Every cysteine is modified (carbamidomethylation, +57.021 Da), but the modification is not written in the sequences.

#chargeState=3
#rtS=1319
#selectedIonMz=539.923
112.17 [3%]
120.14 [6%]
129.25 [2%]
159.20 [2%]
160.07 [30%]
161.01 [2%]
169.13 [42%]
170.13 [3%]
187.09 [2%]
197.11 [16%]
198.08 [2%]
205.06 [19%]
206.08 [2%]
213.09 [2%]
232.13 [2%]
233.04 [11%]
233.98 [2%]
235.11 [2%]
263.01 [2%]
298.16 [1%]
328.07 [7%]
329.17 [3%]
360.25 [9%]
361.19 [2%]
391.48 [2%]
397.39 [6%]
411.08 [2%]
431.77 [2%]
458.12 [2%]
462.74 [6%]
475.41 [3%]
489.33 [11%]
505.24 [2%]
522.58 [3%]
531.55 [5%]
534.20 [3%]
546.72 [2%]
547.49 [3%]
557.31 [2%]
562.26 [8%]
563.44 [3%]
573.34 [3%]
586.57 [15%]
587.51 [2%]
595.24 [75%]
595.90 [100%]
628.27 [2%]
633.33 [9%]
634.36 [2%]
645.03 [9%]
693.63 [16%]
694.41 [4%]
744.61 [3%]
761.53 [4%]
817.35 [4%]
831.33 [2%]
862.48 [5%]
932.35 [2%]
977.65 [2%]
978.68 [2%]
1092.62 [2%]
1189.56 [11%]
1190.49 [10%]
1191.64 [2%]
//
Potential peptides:
#1 MTPVPDDTQASDGRK (prob. 99%)
Elemental formula: C65H108N20O26S; Share of listed intensity explained: 45%; Observed mass: 1616.747 Da
Assigned peaks: 205.06: a2, 233.04: b2, 360.25: y3, 361.19: y3 isotope, 397.39: y11 3+, 462.74: y13 3+, 475.41: y4, 489.33: y9 2+, 562.26: y5, 586.57: y11-H2O 2+, 595.24: y11 2+, 633.33: y6, 634.36: y6 isotope, 645.03: y12 2+, 693.63: y13 2+, 761.53: y7, 862.48: y8, 1092.62: y10, 1189.56: y11, 1190.49: y11 isotope

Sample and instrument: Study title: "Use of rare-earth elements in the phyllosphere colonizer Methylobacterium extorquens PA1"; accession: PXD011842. The sample derives from Methylorubrum extorquens PA1. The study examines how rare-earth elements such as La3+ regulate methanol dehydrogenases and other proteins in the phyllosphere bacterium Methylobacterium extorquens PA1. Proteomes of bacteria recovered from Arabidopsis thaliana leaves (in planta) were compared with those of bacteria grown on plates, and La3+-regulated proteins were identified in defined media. The sample: strain: PA1; material: bacterial cells; setting: in planta (Arabidopsis thaliana phyllosphere). Cleavage enzyme: trypsin. Fragmentation: HCD; instrument: Orbitrap Fusion. Low-resolution MS/MS; allow 0.5 m/z on fragment masses.